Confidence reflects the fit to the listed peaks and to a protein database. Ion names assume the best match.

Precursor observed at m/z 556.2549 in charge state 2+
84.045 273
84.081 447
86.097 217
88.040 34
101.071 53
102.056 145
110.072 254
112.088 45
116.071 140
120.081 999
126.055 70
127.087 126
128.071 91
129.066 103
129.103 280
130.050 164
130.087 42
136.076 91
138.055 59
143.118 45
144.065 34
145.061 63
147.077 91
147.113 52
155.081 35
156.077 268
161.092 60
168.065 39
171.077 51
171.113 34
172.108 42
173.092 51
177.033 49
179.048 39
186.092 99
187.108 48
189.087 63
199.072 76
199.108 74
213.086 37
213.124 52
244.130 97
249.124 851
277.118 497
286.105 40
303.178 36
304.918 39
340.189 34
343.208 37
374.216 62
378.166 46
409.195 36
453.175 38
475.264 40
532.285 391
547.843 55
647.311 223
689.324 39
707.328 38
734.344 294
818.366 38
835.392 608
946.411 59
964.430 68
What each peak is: 147.077 is y1, 303.178 is y2, 374.216 is y3, 475.264 is y4, 532.285 is y5, 647.311 is y6, 734.344 is y7, 835.392 is y8, 964.430 is y9, 277.118 is b2, 378.166 is b3, 129.066 is y1-H2O, 130.050 is y1-NH3, 818.366 is y8-NH3, 409.195 is y8-H2O 2+, 249.124 is a2, 155.081 is int(TA-H2O), 161.092 is int(TS-CO), 171.077 is int(TS-H2O), 173.092 is int(TA), 189.087 is int(TS), 84.045 is imm(E-H2O), 88.040 is imm(D), 101.071 is imm(Q), 102.056 is imm(E), 112.088 is imm(R-NH3), 120.081 is imm(F)
Peptide call: FETSDGTARQ
How sure: very high, 99%
PTMs: none | Theoretical neutral mass: 1110.4942 Da | Protein's organism: Hermetia illucens

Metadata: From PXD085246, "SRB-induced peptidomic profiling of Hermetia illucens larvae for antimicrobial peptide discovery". Sample source (organism): Hermetia illucens. Whole larvae collected 24 h after injection were ground in liquid nitrogen and lysed in 8 M urea with protease inhibitor, sonicated and centrifuged; peptides were collected by ultrafiltration and analysed by EASY-nLC 1200 nanoLC-MS/MS on a Q Exactive HF-X. Sample details: material: whole larvae; time: fifth-instar larvae, 24 h after challenge; treatment: untreated control; extract: 8 M urea lysate, ultrafiltration filtrate (peptides). Keep in mind that nobody digested this sample with a protease before measuring it. Spectra were recorded on Q Exactive HF-X using HCD fragmentation.